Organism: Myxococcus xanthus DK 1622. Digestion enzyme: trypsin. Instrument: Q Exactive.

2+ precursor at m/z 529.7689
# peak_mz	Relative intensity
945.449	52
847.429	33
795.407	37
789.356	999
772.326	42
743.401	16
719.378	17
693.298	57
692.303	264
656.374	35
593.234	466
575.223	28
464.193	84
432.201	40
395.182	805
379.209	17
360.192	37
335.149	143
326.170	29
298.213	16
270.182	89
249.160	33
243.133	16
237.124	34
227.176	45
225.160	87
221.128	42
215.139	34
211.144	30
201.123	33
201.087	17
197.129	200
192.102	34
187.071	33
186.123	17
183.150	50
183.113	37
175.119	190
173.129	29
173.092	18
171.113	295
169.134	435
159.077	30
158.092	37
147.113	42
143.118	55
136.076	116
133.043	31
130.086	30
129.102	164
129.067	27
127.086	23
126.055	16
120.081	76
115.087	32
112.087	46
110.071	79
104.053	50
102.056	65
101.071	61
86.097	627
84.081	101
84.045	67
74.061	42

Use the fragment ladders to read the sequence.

The precursor, m/z 529.7689 with charge state 2+, has neutral mass 1057.523 Da.

The y series goes from the C-terminus, and its starting value is water plus a proton (19.018):
y1 175.119: +156.101 = R
y2 335.149: +160.030 = C(+57.02)
y3 464.193: +129.044 = E
y4 593.234: +129.041 = E
y5 692.303: +99.069 = V
y6 789.356: +97.053 = P
y ion 945.449: +156.093 = a gap, perhaps R, or G + V
The last y ion falls 113.08 short of MH+, which corresponds to L/I

b series, N-terminal residue first, counted from a proton (1.007):
b2 171.113: +170.106 = a gap, perhaps A + V, or G + L/I
b3 270.182: +99.069 = V

Joining the ladders at b 171.113 and y 945.449: 57.02 = G

The matched peptide is LGVPVEEC(+57.02)R, calculated mass 1057.523 Da. The masses do not tell L from I, so that choice is not read from the ladders.

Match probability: 99%
Fragment matches: imm. E-H2O 84.045, imm. L/I 86.097, imm. E 102.056, imm. R-NH3 112.087, imm. C(cam) 133.043, a2 143.118, y1-NH3 158.092, internal VP-CO 169.134, b2 171.113, y1 175.119, internal VP 197.129, b3 270.182, internal PVE 326.170, y2 335.149, y6 2+ 395.182, y3 464.193, y4-H2O 575.223, y4 593.234, y5 692.303, y6-NH3 772.326, y6 789.356, y8 945.449